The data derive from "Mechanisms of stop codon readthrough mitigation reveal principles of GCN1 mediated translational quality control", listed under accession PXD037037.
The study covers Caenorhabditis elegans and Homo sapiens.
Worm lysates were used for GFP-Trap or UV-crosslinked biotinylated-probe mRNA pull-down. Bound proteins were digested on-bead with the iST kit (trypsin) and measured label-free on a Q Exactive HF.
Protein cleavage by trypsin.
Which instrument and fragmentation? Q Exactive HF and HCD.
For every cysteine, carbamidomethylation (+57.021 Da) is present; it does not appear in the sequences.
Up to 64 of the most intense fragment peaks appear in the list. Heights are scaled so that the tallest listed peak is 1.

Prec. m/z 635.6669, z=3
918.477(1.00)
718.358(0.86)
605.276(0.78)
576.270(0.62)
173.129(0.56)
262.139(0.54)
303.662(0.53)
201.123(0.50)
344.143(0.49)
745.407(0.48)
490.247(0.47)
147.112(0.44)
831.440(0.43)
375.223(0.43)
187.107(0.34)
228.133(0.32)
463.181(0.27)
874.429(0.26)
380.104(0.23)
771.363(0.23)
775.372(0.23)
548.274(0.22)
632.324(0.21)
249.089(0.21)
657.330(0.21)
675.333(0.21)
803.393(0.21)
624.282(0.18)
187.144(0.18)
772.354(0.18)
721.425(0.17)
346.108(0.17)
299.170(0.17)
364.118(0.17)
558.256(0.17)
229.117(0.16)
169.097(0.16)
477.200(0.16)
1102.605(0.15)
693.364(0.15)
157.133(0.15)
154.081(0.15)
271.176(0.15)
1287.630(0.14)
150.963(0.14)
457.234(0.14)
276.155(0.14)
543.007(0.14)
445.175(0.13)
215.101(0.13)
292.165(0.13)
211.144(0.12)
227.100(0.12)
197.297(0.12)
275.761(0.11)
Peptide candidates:
- VDTM(ox)IVQAISLLDDLDK (99%)
Formula: C82H141N19O30S
Monoisotopic mass: 1903.9812 Da
Precursor mass error: -1.2 ppm
Share of listed intensity explained: 70%
Bond coverage: 14 of 16
Protein: Nucleolar protein 58 (NOP58, Q9Y2X3)
Protein's organism: Homo sapiens
Observed mass: 1903.979 Da
Stretches of unproven order: V1-D2, T3-M4
Peaks accounted for: y1 147.112, y2 262.139, y3 375.223, y4 490.247, y5 605.276, y6 718.358, y7 831.440, y8 918.477, y10 1102.605, b2 215.101, b4 463.181, b5 576.270, b6 675.333, b7 803.393, b8 874.429, b4-H2O 445.175, b5-H2O 558.256, b6-H2O 657.330, a2 187.107, a5 548.274, internal-IS-CO 173.129, internal-IS 201.123, internal-VQ 228.133, internal-LD 229.117, internal-TM(ox) 249.089, internal-VQA 299.170, internal-LDD 344.143, internal-DTM(ox)-H2O 346.108, internal-DTM(ox) 364.118, internal-DTM(ox)I 477.200